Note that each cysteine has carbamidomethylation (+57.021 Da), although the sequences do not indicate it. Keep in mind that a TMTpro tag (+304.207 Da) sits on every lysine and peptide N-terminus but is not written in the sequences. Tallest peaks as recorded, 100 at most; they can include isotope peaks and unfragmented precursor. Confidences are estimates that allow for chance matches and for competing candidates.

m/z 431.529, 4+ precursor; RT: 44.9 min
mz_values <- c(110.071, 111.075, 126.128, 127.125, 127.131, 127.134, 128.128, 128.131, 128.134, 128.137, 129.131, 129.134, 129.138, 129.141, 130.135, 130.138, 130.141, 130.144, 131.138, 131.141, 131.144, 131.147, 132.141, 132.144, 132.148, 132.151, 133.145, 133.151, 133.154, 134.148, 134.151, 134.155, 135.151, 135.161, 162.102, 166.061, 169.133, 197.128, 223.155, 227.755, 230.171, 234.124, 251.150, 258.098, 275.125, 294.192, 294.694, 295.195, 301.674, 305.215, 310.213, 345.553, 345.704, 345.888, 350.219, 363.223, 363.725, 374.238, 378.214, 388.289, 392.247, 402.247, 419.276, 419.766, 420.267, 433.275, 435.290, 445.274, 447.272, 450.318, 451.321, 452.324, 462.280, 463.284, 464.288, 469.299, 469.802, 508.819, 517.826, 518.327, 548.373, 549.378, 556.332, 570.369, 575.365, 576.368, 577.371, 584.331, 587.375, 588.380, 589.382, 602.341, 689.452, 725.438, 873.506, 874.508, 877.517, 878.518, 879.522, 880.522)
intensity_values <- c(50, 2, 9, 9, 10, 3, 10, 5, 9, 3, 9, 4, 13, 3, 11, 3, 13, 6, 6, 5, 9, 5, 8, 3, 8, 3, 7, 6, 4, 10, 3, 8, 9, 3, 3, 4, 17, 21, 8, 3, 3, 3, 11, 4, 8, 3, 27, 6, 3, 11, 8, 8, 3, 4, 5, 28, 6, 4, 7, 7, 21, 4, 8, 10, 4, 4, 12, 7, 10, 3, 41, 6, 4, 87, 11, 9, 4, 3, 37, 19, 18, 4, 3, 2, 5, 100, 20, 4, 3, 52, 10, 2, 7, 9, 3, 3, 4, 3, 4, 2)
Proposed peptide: SALLPVLHHK
P(correct): 99%
Modified residues: only the fixed ones
Monoisotopic mass: 1722.0802 Da
Cleavages seen: 9 of 9
Source protein: Sister chromatid cohesion protein PDS5 homolog B (PDS5B, Q9NTI5)
Species: Homo sapiens
Neutral mass: 1722.087 Da
Order taken from the database: none
Peak labels: 110.071 (imm. H); 111.075 (imm. H isotope); 126.128 (reporter ion); 127.125 (reporter ion); 127.131 (reporter ion); 127.134 (reporter ion); 128.128 (reporter ion); 128.131 (reporter ion); 128.134 (reporter ion); 128.137 (reporter ion); 129.131 (reporter ion); 129.134 (reporter ion); 129.138 (reporter ion); 129.141 (reporter ion); 130.135 (reporter ion); 130.138 (reporter ion); 130.141 (reporter ion); 130.144 (reporter ion); 131.138 (reporter ion); 131.141 (reporter ion); 131.144 (reporter ion); 131.147 (reporter ion); 132.141 (reporter ion); 132.144 (reporter ion); 132.148 (reporter ion); 132.151 (reporter ion); 133.145 (reporter ion); 133.151 (reporter ion); 133.154 (reporter ion); 134.148 (reporter ion); 134.151 (reporter ion); 134.155 (reporter ion); 135.151 (reporter ion); 135.161 (reporter ion); 169.133 (PV-CO internal); 197.128 (PV internal); 223.155 (LH-CO internal); 251.150 (LH internal); 275.125 (HH internal); 294.694 (y2 2+); 295.195 (y2 2+ isotope); 305.215 (whole tag); 310.213 (LPV internal); 345.553 (y6 3+); 345.888 (y6 3+ isotope); 350.219 (VLH internal); 363.223 (y3 2+); 363.725 (y3 2+ isotope); 392.247 (b1); 419.766 (y4 2+); 420.267 (y4 2+ isotope); 435.290 (a2); 445.274 (b2-H2O); 447.272 (PVLH internal); 451.321 (y1); 452.324 (y1 isotope); 463.284 (b2); 464.288 (b2 isotope); 469.299 (y5 2+); 469.802 (y5 2+ isotope); 517.826 (y6 2+); 518.327 (y6 2+ isotope); 548.373 (a3); 549.378 (a3 isotope); 570.369 (y2-H2O); 576.368 (b3); 577.371 (b3 isotope); 584.331 (PVLHH internal); 588.380 (y2); 589.382 (y2 isotope); 689.452 (b4); 725.438 (y3)

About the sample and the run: The sample derives from Homo sapiens. The sample: material: cells. Digest: trypsin. Dissociation method: HCD.